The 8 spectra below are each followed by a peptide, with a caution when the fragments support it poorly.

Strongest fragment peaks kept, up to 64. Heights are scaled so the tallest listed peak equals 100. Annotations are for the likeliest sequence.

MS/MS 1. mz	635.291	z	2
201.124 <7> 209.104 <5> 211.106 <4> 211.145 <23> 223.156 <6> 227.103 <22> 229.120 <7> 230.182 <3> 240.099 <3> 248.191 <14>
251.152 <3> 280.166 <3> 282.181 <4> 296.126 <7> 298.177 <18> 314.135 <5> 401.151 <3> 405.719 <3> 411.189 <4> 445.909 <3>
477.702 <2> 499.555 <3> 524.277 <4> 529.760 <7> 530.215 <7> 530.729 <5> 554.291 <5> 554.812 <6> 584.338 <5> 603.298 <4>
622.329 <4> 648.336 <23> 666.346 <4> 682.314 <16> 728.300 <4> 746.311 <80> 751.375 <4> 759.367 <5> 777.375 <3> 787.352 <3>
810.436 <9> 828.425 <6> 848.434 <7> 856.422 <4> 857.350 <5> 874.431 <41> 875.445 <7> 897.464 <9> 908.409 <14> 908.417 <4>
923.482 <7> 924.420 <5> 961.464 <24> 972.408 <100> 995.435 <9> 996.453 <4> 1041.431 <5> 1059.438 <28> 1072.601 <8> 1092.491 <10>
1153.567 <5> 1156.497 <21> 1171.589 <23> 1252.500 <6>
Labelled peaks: 248.191: y2; 746.311: y6; 972.408: y8; 1059.438: y9; 1156.497: y10; 211.145: b2; 298.177: b3; 524.277: b5; 230.182: y2-H2O; 648.336: y6-H3PO4; 682.314: y6-CH4SO; 728.300: y6-H2O; 777.375: y7-H3PO4; 857.350: y7-H2O; 874.431: y8-H3PO4; 908.409: y8-CH4SO; 477.702: y8-H2O^2; 961.464: y9-H3PO4; 995.435: y9-CH4SO; 1041.431: y9-H2O; 1092.491: y10-CH4SO; 529.760: y10-H3PO4^2; 280.166: b3-H2O; 924.420: b9-H3PO4; 227.103: int. PE; 296.126: int. SPE-H2O; 314.135: int. SPE; 411.189: int. PSPE
Proposed sequence: LPSPEPSM(+15.99)S(+79.97)PK(+4.03)
Confidence in the match: 90%
Other candidates: LPSPEPS(+79.97)M(+15.99)SPK(+4.03) (prob. 5%)
Modified residues: oxidation on M8, phosphorylation on S9 and a SILAC label on K11; Backbone bonds with an ion: 5 of 10; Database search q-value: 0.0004; From protein: Centriolar coiled-coil protein of 110 kDa (CCP110, O43303); Protein positions: 364-374; Measured neutral mass: 1268.567 Da

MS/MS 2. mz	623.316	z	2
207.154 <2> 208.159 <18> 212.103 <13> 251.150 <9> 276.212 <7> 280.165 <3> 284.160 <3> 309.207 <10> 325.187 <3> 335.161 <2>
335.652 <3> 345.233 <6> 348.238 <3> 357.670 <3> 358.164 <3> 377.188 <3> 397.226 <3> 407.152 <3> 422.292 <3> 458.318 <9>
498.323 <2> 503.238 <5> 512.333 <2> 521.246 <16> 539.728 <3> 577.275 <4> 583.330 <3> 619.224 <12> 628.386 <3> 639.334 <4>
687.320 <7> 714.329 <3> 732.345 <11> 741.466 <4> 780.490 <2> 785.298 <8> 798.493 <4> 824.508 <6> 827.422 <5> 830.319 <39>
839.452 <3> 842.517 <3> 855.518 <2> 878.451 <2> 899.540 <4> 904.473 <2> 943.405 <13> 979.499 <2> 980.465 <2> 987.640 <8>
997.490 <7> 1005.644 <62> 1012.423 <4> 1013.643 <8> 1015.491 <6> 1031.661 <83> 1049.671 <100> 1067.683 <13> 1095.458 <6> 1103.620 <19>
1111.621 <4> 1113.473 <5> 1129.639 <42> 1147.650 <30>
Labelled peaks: 208.159: y2; 309.207: y3; 422.292: y4; 276.212: b2; 345.233: b3-H3PO4; 458.318: b4-H3PO4; 639.334: b5-H3PO4; 839.452: b7-H3PO4; 539.728: b9-NH3^2
Proposed sequence: R(+6.02)LS(+79.97)IT(+79.97)SLTGK(+4.03)
Confidence in the match: 60%
Other candidates: R(+6.02)LS(+79.97)ITS(+79.97)LTGK(+4.03) (prob. 25%)
From protein: DENN domain-containing protein 5B (DENND5B, Q6ZUT9); Protein positions: 1074-1083; Measured neutral mass: 1244.617 Da

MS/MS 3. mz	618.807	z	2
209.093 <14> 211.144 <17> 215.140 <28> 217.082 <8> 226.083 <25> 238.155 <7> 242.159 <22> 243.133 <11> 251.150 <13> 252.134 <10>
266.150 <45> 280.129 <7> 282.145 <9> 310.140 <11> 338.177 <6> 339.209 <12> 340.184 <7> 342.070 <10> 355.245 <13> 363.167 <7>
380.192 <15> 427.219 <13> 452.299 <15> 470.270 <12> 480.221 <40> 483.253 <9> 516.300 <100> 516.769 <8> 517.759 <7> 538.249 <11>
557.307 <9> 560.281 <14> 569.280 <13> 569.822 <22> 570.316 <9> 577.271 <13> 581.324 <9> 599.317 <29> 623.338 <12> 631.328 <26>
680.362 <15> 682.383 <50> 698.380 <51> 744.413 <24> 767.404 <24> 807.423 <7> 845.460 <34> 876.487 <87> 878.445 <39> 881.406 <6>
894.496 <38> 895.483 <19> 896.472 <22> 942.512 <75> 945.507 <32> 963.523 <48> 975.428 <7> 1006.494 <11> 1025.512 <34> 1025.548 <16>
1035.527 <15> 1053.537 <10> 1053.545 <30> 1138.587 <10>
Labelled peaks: 516.300: y4; 631.328: y5; 744.413: y6; 845.460: y7; 942.512: y8; 1025.548: y9-H3PO4; 623.338: b6-H3PO4; 569.822: p-H3PO4^2; 427.219: int. PTLD
Proposed sequence: LT(+79.97)PTLDPTHR(+6.02)
Confidence in the match: 99%
Modified residues: phosphorylation on T2 and a heavy SILAC label on R10; Backbone bonds with an ion: 5 of 9; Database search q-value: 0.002; From protein: Isoform 2 of N-alpha-acetyltransferase 80 (NAA80, Q93015-2); Protein positions: 13-22; Measured neutral mass: 1235.599 Da

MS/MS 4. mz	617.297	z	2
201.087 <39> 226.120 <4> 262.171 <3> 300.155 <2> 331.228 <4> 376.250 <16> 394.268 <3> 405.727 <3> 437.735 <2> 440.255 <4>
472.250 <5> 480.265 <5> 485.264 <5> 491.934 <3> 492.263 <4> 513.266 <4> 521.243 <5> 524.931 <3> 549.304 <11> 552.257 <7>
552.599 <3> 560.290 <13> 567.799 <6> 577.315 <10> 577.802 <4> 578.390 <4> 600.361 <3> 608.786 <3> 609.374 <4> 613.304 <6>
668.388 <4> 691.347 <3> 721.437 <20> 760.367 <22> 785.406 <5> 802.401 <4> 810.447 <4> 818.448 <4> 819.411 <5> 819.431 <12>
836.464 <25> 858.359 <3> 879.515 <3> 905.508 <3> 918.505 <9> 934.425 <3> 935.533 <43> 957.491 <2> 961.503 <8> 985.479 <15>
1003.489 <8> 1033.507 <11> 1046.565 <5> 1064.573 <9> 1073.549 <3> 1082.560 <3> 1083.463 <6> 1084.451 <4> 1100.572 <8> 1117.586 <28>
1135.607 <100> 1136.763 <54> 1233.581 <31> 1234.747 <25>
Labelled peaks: 376.250: y3; 819.411: y6; 1033.507: y8; 201.087: b2; 300.155: b3; 691.347: b6; 1083.463: b9; 262.171: y2-NH3; 721.437: y6-H3PO4; 836.464: y7-H3PO4; 935.533: y8-H3PO4; 1064.573: y9-H3PO4; 760.367: b7-H3PO4; 985.479: b9-H3PO4; 608.786: p-NH3^2; 1233.581: p
Proposed sequence: AEVDNR(+6.02)S(+79.97)PQK(+4.03)
Confidence in the match: 98%
Modified residues: a heavy SILAC label on R6, phosphorylation on S7 and a SILAC label on K10; Backbone bonds with an ion: 6 of 9; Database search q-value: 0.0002; From protein: ORC ubiquitin ligase 1 (OBI1, Q5W0B1); Protein positions: 204-213; Measured neutral mass: 1232.579 Da

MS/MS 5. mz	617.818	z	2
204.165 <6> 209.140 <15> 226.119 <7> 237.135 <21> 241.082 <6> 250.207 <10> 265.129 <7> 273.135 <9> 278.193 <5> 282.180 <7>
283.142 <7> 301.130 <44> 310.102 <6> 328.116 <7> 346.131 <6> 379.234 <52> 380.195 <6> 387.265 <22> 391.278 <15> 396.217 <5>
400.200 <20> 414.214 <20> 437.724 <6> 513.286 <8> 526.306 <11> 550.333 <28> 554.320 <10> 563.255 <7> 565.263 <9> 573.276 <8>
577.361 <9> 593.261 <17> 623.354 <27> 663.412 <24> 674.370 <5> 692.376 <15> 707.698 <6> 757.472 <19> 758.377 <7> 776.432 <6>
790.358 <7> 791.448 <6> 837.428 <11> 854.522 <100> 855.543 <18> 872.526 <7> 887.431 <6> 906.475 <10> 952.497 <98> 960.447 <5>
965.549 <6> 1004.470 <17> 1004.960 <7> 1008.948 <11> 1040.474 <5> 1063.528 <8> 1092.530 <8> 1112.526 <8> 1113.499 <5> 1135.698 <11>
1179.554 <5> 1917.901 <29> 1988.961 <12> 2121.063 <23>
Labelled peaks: 391.278: y3; 952.497: y8; 283.142: b3; 380.195: b4; 757.472: y7-H3PO4; 837.428: y7-H2O; 379.234: y7-H3PO4^2; 854.522: y8-H3PO4; 1063.528: y9-NH3; 265.129: b3-H2O
Proposed sequence: GPQPPTVS(+79.97)PIR(+6.02)
Confidence in the match: 65%
Other candidates: GPQPPT(+79.97)VSPIR(+6.02) (prob. 10%)
Measured neutral mass: 1233.621 Da

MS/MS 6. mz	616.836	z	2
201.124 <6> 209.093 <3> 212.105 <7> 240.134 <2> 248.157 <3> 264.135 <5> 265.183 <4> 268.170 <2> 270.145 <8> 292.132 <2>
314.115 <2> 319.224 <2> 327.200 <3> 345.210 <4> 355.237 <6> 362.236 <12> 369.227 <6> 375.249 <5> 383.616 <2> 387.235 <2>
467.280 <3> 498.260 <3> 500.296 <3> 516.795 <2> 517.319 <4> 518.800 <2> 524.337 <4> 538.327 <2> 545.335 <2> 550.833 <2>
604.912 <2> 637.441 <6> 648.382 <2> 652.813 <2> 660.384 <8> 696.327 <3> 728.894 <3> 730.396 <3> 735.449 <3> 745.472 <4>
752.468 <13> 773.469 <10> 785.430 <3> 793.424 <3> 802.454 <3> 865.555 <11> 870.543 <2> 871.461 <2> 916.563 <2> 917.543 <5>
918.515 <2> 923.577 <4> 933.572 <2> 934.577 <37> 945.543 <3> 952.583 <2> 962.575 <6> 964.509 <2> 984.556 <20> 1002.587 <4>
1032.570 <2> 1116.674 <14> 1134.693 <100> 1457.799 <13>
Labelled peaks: 265.183: y2; 362.236: y3; 637.441: y5; 319.224: y5^2; 752.468: y6; 865.555: y7; 201.124: b2; 248.157: y2-NH3; 345.210: y3-NH3; 735.449: y6-NH3; 934.577: y8-H3PO4; 524.337: y9-H3PO4^2; 270.145: b3-H3PO4; 498.260: b5-H3PO4; 660.384: b6-H3PO4; 773.469: b7-H3PO4; 387.235: b7-H3PO4^2; 984.556: b9-H3PO4
Proposed sequence: SIS(+79.97)LDR(+6.02)LPNK(+4.03)
Confidence in the match: 98%
Modified residues: phosphorylation on S3, a heavy SILAC label on R6 and a SILAC label on K10; Backbone bonds with an ion: 6 of 9; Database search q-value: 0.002; From protein: Protein MCM10 homolog (MCM10, Q7L590); Protein positions: 822-831; Measured neutral mass: 1231.657 Da

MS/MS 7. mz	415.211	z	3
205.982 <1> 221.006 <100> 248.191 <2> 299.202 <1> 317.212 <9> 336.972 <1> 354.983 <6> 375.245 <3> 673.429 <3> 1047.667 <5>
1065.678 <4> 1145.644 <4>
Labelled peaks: none
Proposed sequence: unknown
Measured neutral mass: 1242.611 Da

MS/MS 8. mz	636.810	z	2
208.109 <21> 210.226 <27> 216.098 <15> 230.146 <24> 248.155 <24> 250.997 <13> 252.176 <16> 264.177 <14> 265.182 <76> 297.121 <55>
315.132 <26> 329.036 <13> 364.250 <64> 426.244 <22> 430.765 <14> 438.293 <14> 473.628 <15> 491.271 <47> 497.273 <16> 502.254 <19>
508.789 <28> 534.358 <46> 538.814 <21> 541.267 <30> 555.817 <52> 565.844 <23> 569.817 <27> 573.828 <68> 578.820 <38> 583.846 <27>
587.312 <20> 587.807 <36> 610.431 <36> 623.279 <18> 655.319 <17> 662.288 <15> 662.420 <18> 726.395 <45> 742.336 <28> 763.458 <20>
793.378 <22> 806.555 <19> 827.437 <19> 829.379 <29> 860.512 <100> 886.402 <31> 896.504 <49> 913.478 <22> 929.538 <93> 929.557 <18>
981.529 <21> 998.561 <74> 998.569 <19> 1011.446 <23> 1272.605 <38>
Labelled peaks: 265.182: y2; 364.250: y3; 534.358: y5; 662.420: y6; 763.458: y7; 860.512: y8; 430.765: y8^2; 248.155: y2-NH3; 929.538: y9-H3PO4; 508.789: y10-H3PO4^2; 315.132: b4-H3PO4; 497.273: int. PTQGI
Proposed sequence: TGSS(+79.97)PTQGIVNK(+4.03)
Confidence in the match: 90%
Other candidates: TGS(+79.97)SPTQGIVNK(+4.03) (prob. 5%)
Modified residues: phosphorylation on S4 and a SILAC label on K12; Backbone bonds with an ion: 6 of 11; From protein: C-Jun-amino-terminal kinase-interacting protein 3 (MAPK8IP3, Q9UPT6); Protein positions: 362-373; Measured neutral mass: 1271.605 Da

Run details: The sample comes from Homo sapiens. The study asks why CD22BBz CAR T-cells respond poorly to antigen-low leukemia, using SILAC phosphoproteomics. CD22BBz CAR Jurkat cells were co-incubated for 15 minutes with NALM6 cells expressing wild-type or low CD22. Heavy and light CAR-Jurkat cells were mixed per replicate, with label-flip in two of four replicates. SDS/TCEP lysis, SP3 digestion with Lys-C/trypsin, TiO2 then Fe-NTA phosphopeptide enrichment, high-pH C18 fractionation into 12 concatenated fractions; SILAC (light/medium/heavy) analysed on Q Exactive HF-X. Cleavage enzyme: trypsin. Analysis was carried out on Q Exactive HF-X. Peaks come from MaxQuant's processed lists, in which most multiply charged fragments are given as 1+.